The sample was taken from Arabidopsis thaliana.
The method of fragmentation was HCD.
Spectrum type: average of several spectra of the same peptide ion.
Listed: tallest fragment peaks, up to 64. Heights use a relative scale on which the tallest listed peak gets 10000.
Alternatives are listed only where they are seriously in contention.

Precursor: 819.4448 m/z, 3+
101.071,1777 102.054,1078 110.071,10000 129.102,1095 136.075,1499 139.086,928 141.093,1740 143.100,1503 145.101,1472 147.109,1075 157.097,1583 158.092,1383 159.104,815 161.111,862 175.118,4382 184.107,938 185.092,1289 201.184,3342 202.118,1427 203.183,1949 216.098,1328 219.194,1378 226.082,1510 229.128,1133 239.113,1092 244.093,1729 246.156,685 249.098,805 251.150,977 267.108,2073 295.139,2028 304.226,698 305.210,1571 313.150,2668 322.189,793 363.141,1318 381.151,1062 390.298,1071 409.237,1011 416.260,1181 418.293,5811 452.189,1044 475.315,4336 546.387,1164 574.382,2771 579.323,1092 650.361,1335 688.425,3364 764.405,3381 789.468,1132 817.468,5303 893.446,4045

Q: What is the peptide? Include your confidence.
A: [iTRAQ8plex]-IGVNEPSQLAIHENAYGLAR - high, 99%

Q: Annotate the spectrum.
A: imm(H) = 110.071; b1 = 418.293; b5 = 817.468; y1 = 175.118; b2 = 475.315; y8 = 893.446; y7 = 764.405; b4 = 688.425; b3 = 574.382; int PSQ = 313.150; int HE = 267.108; int PSQ-H2O = 295.139; imm(Q) = 101.071; int NE = 244.093; int GV = 157.097; tag ion = 305.210; int NE-H2O = 226.082; imm(Y) = 136.075; y1-NH3 = 158.092; y6 = 650.361; int SQ = 216.098; int HEN-H2O = 363.141; int PS = 185.092; y4 = 416.260; a3 = 546.387; y2-NH3 = 229.128; a5 = 789.468; int GV-CO = 129.102; int HE-CO = 239.113; y5 = 579.323; imm(E) = 102.054; a1 = 390.298; int HEN = 381.151; int HENA = 452.189; int IH = 251.150; int HE-H2O = 249.098; int AIH = 322.189; y2 = 246.156

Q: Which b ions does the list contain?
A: b1, b2, b3, b4 and b5.

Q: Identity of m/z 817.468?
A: The ion b5 gives the peak at m/z 817.468; it corresponds to the first 5 residues (IGVNE), charge 1+.

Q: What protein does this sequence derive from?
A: Fructose-bisphosphate aldolase 6, cytosolic (FBA6, Q9SJQ9), residues 149 to 168.